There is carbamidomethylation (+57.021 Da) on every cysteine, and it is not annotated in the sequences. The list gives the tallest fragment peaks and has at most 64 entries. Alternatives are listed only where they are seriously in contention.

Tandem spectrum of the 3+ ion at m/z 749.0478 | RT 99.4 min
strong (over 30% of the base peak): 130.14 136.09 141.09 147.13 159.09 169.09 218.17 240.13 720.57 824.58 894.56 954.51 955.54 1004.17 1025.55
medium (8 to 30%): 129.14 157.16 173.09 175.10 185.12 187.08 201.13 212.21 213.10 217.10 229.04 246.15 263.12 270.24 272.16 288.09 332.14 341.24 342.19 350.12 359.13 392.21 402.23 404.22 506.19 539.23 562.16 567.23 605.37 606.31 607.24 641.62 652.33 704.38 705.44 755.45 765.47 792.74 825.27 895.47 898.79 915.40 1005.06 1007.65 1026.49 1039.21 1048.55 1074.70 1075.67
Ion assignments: 169.09: b2 | 159.09: imm(W) | 141.09: a2 | 240.13: b3 | 894.56: y7 | 136.09: imm(Y) | 147.13: y1 | 824.58: y13^2 | 130.14: y1-NH3 | 218.17: y2 | 129.14: y1-H2O | 567.23: y4 | 212.21: a3 | 1074.70: y18^2 | 404.22: y3 | 1039.21: y17^2 | 201.13: y2-NH3 | 895.47: y7+i
Candidates:
1) PAAPNFPERELEVLDYWAK - 99%
PTMs: none
Molecular formula: C105H153N25O30
Calculated mass: 2244.1215 Da
Precursor error: +0.0 ppm
Organism: Mycolicibacterium smegmatis
Measured neutral mass: 2244.122 Da

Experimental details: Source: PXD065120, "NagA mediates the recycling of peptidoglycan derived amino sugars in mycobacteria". The material is from Mycolicibacterium smegmatis. Experimental condition: material: whole cells; medium: Middlebrook 7H9; time: mid-exponential phase (OD600 0.8); genotype: nagA deletion mutant. Digested with trypsin. For these measurements the instrument was Orbitrap Fusion. Low-resolution MS/MS; allow 0.5 m/z on fragment masses.